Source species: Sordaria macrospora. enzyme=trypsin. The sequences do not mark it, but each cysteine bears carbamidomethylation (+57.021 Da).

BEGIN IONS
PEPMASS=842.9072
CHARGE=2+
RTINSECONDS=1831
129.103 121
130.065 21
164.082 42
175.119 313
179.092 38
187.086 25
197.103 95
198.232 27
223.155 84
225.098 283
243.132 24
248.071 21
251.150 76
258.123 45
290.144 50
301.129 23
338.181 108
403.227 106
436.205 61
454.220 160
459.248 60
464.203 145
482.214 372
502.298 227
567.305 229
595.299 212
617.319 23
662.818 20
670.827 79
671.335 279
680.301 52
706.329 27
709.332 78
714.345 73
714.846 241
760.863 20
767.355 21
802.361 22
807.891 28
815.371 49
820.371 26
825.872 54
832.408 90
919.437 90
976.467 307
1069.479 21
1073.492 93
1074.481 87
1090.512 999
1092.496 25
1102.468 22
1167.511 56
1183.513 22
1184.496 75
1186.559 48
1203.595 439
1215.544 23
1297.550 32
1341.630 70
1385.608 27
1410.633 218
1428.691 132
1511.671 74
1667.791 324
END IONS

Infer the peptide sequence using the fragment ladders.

With a charge of 2+, the precursor at m/z 842.9072 amounts to 1683.800 Da as a neutral molecule.

We read the y series from the C-terminus, starting from water plus a proton (19.018):
y1 175.119: +156.101 = R
y2 290.144: +115.025 = D
y3 403.227: +113.083 = L/I
y4 502.298: +99.071 = V
y5 617.319: +115.021 = D
y7 832.408: +215.089 = a mass that would fit N + T, or Q + S
y8 919.437: +87.029 = S
y9 976.467: +57.030 = G
y10 1090.512: +114.045 = N
y11 1203.595: +113.083 = L/I
Whole peptide (MH+) minus the last y ion: 481.21 = an unassigned stretch

b series, reading in from the N-terminus, initial value a proton (1.007):
b2 258.123: +257.116 = a mass that would fit A + W, or E + Q
b4 482.214: +224.091 = a mass that would fit H + S
b5 595.299: +113.085 = L/I
b6 709.332: +114.033 = N
b? 1183.513: +474.181 = an unassigned stretch

These steps get as far as <257.116><224.091>LNGS<215.089>DVLDR, leaving the gaps open. I and L are not distinguished.

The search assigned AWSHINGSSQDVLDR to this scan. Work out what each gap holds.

257.116 Da is AW, whose residues add up to 257.116.
224.091 Da is SH, whose residues add up to 224.091.
215.089 Da is SQ, whose residues add up to 215.091.
Total: 1683.796 Da calculated, 1683.800 Da from the precursor.

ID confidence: very strong, 99%
Ions assigned: 175.12 = y1+ | 197.10 = int(SH-CO) | 223.16 = int(HI-CO) | 225.10 = int(SH) | 251.15 = int(HI) | 258.12 = b2+ | 290.14 = y2+ | 338.18 = int(SHI) | 403.23 = y3+ | 454.22 = a4+ | 464.20 = b4-H2O+ | 482.21 = b4+ | 502.30 = y4+ | 567.31 = a5+ | 595.30 = b5+ | 617.32 = y5+ | 670.83 = y12++ | 709.33 = b6+ | 714.35 = y13++ | 832.41 = y7+ | 919.44 = y8+ | 976.47 = y9+ | 1073.49 = y10-NH3+ | 1090.51 = y10+ | 1183.51 = b11+ | 1186.56 = y11-NH3+ | 1203.60 = y11+